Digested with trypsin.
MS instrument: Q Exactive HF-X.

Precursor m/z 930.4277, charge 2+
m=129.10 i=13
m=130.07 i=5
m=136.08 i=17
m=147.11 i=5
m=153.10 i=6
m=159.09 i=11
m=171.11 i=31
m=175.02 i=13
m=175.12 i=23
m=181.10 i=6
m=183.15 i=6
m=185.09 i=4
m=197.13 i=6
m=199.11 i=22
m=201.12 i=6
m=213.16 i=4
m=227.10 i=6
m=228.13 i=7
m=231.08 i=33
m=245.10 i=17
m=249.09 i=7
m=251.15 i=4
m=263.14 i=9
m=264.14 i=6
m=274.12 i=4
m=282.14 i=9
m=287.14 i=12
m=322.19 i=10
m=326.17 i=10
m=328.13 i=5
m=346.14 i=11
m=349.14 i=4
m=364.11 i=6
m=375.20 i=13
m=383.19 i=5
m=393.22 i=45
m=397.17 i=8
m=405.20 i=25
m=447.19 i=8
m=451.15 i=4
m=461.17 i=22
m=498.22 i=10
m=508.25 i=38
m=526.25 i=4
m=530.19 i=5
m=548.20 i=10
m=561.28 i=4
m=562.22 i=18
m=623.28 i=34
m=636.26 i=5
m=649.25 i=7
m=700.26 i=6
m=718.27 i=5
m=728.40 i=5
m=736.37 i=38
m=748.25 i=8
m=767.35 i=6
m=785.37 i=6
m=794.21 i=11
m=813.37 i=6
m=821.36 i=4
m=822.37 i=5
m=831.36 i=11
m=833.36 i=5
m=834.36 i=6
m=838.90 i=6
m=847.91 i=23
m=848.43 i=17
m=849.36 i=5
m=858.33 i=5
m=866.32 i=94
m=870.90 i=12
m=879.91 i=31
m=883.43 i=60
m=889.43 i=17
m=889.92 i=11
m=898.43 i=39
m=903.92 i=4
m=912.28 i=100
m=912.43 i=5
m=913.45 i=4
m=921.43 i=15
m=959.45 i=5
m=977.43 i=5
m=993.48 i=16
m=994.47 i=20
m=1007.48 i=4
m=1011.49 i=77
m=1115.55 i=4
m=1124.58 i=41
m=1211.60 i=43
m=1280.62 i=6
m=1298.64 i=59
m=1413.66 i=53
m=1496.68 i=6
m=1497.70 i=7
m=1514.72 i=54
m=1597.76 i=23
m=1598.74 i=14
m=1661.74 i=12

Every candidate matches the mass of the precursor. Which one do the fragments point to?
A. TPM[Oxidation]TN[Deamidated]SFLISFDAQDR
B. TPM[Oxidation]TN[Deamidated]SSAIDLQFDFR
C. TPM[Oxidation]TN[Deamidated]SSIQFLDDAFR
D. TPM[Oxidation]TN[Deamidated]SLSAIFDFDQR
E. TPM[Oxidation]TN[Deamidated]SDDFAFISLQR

Result: C, TPM[Oxidation]TN[Deamidated]SSIQFLDDAFR. Totals of matched b and y ions: 12 for A, 14 for B, 22 for C, 14 for D and 12 for E.

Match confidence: firm, 99%
Peak labels: {"171.11": "a2+", "175.12": "y1+", "181.10": "b2-H2O+", "199.11": "b2+", "201.12": "internal SI", "231.08": "internal M[Oxidation]T-H2O", "245.10": "internal PM[Oxidation]", "249.09": "internal M[Oxidation]T", "282.14": "b3-CH4SO+", "322.19": "y2+", "328.13": "b3-H2O+", "346.14": "b3+", "364.11": "internal M[Oxidation]TN[Deamidated]", "383.19": "b4-CH4SO+", "393.22": "y3+", "447.19": "b4+", "451.15": "internal M[Oxidation]TN[Deamidated]S", "461.17": "internal PM[Oxidation]TN[Deamidated]", "498.22": "b5-CH4SO+", "508.25": "y4+", "548.20": "internal PM[Oxidation]TN[Deamidated]S", "562.22": "b5+", "623.28": "y5+", "649.25": "b6+", "718.27": "b7-H2O+", "736.37": "y6+", "785.37": "b8-CH4SO+", "822.37": "y14-H2O++", "831.36": "b8-H2O+", "847.91": "y15-CH4SO++", "849.36": "b8+", "870.90": "y15-H2O++", "879.91": "y15++", "883.43": "y7+", "898.43": "prec-CH4SO++", "921.43": "prec-H2O++", "977.43": "b9+", "993.48": "y8-H2O+", "994.47": "y8-NH3+", "1011.49": "y8+", "1124.58": "y9+", "1211.60": "y10+", "1280.62": "y11-H2O+", "1298.64": "y11+", "1413.66": "y12+", "1497.70": "y13-NH3+", "1514.72": "y13+", "1597.76": "y14-CH4SO+", "1661.74": "y14+"}